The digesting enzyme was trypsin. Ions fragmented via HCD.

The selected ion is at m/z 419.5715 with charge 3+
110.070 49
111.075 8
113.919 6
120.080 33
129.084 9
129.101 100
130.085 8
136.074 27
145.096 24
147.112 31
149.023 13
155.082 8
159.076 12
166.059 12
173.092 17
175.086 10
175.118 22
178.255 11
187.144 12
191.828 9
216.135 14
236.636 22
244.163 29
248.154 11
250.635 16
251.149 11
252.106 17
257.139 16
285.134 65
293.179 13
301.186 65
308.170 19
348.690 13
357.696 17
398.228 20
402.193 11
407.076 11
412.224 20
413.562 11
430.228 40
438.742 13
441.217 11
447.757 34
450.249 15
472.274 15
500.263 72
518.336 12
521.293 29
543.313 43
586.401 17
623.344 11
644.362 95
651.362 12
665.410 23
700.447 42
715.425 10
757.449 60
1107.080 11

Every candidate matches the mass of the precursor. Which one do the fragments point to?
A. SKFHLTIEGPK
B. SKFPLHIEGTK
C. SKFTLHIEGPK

SKFHLTIEGPK, candidate A. Matching the b and y ions to the spectrum gives 13 for A, 4 for B and 9 for C.

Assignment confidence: near certain
What each peak is: 129.101 y1-18, 644.362 y6, 500.263 b4, 285.134 int. FH, 301.186 y3, 757.449 y7, 110.070 imm(H), 543.313 y5, 430.228 y4, 447.757 y8^2+, 120.080 imm(F), 147.112 y1, 244.163 y2, 521.293 y9^2+, 412.224 y4-18, 357.696 b6^2+, 250.635 b4^2+, 257.139 int. FH-28, 216.135 b2, 348.690 b6-18^2+, 413.562 precursor-18^3+, 251.149 int. HL, 130.085 y1-17, 155.082 int. GP, 111.075 imm(H) iso1